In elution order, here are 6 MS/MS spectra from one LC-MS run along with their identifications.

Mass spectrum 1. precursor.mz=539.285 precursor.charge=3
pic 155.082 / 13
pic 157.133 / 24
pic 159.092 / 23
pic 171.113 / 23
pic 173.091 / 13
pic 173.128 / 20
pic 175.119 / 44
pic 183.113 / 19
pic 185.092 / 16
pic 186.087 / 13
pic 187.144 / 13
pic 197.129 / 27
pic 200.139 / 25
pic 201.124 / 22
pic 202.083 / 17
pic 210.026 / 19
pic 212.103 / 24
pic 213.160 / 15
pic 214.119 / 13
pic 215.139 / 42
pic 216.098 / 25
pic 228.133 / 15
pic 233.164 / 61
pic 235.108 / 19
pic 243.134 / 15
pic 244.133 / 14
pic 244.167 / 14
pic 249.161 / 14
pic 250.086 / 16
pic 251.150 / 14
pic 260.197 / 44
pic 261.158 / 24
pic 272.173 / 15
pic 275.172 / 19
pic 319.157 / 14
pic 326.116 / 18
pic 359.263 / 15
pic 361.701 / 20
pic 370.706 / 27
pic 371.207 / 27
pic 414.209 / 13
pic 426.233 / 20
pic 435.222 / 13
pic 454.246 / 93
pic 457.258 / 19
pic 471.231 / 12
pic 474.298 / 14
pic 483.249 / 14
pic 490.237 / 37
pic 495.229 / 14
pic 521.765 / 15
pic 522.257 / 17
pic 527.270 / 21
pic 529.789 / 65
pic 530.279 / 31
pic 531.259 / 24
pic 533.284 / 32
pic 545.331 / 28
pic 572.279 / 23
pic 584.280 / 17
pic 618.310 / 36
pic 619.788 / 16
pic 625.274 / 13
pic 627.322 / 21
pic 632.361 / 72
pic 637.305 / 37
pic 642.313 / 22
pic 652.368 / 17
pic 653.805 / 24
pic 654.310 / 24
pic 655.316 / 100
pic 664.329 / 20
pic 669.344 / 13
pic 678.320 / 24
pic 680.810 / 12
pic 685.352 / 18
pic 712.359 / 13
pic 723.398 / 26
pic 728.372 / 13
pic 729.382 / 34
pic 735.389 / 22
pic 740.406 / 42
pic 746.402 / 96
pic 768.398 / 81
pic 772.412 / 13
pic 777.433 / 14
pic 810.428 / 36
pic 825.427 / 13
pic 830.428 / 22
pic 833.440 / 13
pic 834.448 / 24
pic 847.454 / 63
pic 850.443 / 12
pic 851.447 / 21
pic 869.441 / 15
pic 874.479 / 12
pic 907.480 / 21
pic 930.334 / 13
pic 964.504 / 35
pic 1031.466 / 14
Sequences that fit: {"AADRGPSLTNSADVLK isolated at M+1": "99%"}
From protein: DNA-directed RNA polymerase III subunit RPC7 (Polr3g, G3HL71)
What each peak is: 260.20 = y2, 319.16 = b7-H2O^2+, 359.26 = y3, 414.21 = b4, 435.22 = b9^2+, 457.26 = y4-NH3, 471.23 = b5, 474.30 = y4, 483.25 = b10-H2O^2+, 533.28 = precursor-NH3^3+, 545.33 = y5, 619.79 = b13-H2O^2+, 627.32 = a7, 632.36 = y6, 637.31 = b7-H2O, 655.32 = b7, 678.32 = b14^2+, 728.37 = y14-NH3^2+, 729.38 = y7-NH3, 740.41 = a8, 746.40 = y7, 768.40 = b8, 772.41 = y15^2+, 830.43 = y8-NH3, 847.45 = y8, 851.45 = b9-H2O, 869.44 = b9

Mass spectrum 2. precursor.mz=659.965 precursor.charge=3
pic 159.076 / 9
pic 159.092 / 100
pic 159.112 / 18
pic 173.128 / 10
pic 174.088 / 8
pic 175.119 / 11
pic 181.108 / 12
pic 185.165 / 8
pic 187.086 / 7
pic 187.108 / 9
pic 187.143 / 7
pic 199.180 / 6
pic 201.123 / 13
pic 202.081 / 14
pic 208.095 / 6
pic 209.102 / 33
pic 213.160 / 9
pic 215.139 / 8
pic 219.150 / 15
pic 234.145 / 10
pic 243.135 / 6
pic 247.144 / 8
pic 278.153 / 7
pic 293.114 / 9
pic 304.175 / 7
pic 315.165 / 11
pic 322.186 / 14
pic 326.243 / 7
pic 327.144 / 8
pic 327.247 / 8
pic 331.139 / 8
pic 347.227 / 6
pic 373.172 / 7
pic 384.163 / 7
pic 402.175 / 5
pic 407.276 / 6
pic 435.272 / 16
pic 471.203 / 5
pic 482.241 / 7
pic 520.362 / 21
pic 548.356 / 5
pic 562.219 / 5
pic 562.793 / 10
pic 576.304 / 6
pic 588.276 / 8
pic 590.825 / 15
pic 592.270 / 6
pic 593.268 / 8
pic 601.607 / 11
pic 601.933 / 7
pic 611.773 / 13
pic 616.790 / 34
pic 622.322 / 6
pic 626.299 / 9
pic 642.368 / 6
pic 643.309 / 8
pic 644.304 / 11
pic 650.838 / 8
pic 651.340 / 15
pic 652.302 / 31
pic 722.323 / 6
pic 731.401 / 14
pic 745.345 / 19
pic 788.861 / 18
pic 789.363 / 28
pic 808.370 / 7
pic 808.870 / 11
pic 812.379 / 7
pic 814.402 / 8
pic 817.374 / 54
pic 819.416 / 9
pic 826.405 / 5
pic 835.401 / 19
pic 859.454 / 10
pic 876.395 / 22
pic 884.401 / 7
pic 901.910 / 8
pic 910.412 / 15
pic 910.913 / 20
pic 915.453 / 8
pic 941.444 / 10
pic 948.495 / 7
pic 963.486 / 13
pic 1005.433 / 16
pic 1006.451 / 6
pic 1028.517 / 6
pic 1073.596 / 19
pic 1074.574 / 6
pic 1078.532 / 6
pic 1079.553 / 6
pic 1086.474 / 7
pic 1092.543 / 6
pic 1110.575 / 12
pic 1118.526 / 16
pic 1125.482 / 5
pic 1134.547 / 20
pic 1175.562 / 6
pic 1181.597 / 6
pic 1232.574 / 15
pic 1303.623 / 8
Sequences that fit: {"GTWGSWAGPDHDKFSAMK": "99%"}
What each peak is: 159.08 = b2, 159.09 = immonium W, 278.15 = y2, 327.14 = b3-H2O, 331.14 = internal-WGS, 384.16 = b4-H2O, 402.18 = b4, 471.20 = b5-H2O, 482.24 = y8^2+, 588.28 = y10^2+, 593.27 = internal-PDHDK, 616.79 = y11^2+, 643.31 = y12-H2O^2+, 652.30 = y12^2+, 745.35 = y13^2+, 788.86 = y14^2+, 789.36 = y14^2+ iso1, 808.37 = y15-H2O^2+, 808.87 = y15-NH3^2+, 817.37 = y15^2+, 826.41 = y7, 901.91 = y16-NH3^2+, 910.41 = y16^2+, 910.91 = y16^2+ iso1, 963.49 = y8, 1175.56 = y10, 1232.57 = y11, 1303.62 = y12

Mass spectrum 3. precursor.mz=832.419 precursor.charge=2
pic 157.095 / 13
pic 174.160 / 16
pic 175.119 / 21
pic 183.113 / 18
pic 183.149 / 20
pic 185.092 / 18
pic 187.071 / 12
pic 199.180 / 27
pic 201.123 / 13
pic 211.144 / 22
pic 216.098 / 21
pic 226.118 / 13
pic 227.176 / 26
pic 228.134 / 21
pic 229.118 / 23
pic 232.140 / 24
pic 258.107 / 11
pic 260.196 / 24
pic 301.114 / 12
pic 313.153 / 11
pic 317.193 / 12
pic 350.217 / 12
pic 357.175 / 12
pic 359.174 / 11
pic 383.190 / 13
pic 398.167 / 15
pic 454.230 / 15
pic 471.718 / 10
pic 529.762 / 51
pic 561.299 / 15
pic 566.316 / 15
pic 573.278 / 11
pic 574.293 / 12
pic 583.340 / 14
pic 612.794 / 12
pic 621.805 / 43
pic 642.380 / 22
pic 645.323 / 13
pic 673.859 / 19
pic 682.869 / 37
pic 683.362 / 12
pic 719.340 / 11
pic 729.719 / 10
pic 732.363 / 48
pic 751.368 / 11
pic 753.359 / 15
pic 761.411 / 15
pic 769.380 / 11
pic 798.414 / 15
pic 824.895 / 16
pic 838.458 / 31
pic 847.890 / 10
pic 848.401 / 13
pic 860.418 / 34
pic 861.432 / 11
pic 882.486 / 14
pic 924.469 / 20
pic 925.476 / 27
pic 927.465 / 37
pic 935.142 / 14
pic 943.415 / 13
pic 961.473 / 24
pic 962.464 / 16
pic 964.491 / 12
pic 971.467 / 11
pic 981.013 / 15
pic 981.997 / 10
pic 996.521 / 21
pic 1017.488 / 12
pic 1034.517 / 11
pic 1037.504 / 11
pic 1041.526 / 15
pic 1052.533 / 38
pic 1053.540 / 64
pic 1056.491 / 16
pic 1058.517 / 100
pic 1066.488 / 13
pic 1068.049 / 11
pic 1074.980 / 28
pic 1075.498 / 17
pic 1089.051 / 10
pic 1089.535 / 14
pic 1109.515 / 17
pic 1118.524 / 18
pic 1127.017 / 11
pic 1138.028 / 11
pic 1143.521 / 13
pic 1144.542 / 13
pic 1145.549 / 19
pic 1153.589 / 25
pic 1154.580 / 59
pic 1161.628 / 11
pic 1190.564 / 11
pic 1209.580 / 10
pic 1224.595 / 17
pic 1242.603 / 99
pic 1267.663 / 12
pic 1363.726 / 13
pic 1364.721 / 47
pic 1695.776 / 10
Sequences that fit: {"GDQPLTGAYTVTLDGR": "90%"}
What each peak is: 175.12 = y1, 232.14 = y2, 301.11 = b3, 398.17 = b4, 454.23 = y8-NH3^2+, 561.30 = y5, 673.86 = y13-NH3^2+, 761.41 = y7, 924.47 = y8, 1034.52 = y10-H2O, 1052.53 = y10, 1153.59 = y11, 1363.73 = y13

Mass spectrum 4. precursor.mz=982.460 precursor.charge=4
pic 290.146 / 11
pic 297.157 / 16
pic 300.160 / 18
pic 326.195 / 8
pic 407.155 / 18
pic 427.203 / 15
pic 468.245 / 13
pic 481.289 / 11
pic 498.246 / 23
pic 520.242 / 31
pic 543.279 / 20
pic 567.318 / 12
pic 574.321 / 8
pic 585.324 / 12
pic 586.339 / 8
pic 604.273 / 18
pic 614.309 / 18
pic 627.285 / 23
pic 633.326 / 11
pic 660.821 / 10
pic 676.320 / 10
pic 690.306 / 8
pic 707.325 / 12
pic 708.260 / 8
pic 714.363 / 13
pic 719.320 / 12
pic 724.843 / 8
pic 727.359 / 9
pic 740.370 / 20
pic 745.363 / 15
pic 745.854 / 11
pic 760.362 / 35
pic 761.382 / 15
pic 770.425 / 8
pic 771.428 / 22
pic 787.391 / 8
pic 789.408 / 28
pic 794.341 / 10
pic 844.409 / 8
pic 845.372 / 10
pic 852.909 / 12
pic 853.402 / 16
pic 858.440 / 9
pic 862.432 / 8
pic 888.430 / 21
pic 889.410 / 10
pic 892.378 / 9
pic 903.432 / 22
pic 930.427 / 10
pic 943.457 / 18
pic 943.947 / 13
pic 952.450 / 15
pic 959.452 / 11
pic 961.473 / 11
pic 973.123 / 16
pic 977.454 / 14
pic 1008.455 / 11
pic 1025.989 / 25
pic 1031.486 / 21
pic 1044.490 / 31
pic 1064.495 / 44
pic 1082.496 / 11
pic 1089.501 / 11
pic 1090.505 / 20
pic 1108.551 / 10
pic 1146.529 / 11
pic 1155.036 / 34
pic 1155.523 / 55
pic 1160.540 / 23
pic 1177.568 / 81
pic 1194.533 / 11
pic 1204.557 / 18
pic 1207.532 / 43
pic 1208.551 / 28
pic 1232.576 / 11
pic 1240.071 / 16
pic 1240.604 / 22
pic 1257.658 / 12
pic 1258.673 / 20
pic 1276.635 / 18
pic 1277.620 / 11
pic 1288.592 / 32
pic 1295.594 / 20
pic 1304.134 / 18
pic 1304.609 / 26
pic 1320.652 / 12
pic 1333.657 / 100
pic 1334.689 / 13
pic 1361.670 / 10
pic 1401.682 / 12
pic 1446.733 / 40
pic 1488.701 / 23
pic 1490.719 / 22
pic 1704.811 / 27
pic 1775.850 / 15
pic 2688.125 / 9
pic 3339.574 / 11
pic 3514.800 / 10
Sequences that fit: {"LGEVSVESENYIQAVEEFQACLSLQEQYLEAHDR": "99%"}
From protein: Nuclear autoantigenic sperm protein (Nasp, A0A8C2QDE0)
What each peak is: 290.15 = y2, 300.16 = b3, 407.16 = internal-ENY, 427.20 = y3, 468.25 = b5-H2O, 498.25 = y4, 520.24 = internal-ENYI, 567.32 = b6-H2O, 585.32 = b6, 627.29 = y5, 714.36 = b7, 740.37 = y6, 852.91 = y14^2+, 888.43 = y15^2+, 903.43 = y7, 930.43 = b9, 943.46 = y16-H2O^2+, 943.95 = y16-NH3^2+, 952.45 = y16^2+, 1025.99 = y17^2+, 1031.49 = y8, 1044.49 = b10, 1090.51 = y18^2+, 1146.53 = y19-NH3^2+, 1155.04 = y19^2+, 1160.54 = y9, 1204.56 = y20^2+, 1207.53 = b11, 1240.07 = y21^2+, 1288.59 = y10, 1295.59 = y22-NH3^2+, 1304.13 = y22^2+, 1320.65 = b12, 1401.68 = y11, 1488.70 = y12, 1490.72 = y25-NH3^2+, 1704.81 = y14, 1775.85 = y15

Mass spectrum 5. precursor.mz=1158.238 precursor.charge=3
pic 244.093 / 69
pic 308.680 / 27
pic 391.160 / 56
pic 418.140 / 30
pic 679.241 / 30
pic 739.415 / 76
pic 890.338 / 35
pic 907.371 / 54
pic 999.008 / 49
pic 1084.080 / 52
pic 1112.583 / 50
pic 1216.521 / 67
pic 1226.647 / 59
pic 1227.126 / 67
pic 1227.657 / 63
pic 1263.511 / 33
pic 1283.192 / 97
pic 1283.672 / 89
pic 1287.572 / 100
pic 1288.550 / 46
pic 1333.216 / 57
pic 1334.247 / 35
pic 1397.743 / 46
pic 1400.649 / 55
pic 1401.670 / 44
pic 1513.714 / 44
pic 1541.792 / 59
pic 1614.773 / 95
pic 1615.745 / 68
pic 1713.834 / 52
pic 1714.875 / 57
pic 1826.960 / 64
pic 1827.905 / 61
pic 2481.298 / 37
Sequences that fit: {"NEFC[+57.0215]QEVIDLGGLGILVTLLADC[+57.0215]SDHQDLVK isolated at M+1": "99%"}
What each peak is: 244.09 = b2, 391.16 = b3, 418.14 = internal-C[+57.0215]QE, 679.24 = b5, 739.42 = y6, 890.34 = b7-NH3, 907.37 = b7, 999.01 = y18^2+, 1084.08 = y20^2+, 1112.58 = y21^2+, 1216.52 = y10, 1226.65 = y23^2+, 1283.19 = y24^2+, 1287.57 = y11, 1288.55 = b11-NH3, 1400.65 = y12, 1513.71 = y13, 1614.77 = y14, 1713.83 = y15, 1826.96 = y16

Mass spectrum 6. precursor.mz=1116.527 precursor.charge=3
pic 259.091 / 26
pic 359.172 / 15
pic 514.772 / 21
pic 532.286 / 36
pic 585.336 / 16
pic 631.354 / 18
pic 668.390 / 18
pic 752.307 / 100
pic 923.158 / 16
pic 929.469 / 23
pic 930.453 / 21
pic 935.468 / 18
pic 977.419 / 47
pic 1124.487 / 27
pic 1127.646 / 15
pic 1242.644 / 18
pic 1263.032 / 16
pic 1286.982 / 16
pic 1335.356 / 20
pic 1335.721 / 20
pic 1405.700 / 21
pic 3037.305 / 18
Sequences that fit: {"NPFLITNEVVDYISGGGFSNVFPQPSYQEE": "90%"}
What each peak is: 259.09 = y2-H2O, 359.17 = b3, 585.34 = b5, 752.31 = y6, 929.47 = b8, 977.42 = y8, 1124.49 = y9, 1242.64 = b11, 1405.70 = b12

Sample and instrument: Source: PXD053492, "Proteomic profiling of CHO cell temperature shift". organism=Cricetulus griseus. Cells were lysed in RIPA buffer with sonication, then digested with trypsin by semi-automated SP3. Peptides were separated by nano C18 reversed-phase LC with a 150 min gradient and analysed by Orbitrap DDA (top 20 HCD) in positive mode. Sample details: strain: CHO-K1 (monoclonal antibody producing); material: cells; medium: SFM-II; treatment: 37 °C (no shift). Proteolysis: trypsin. Spectra from Orbitrap Eclipse, fragmentation method HCD.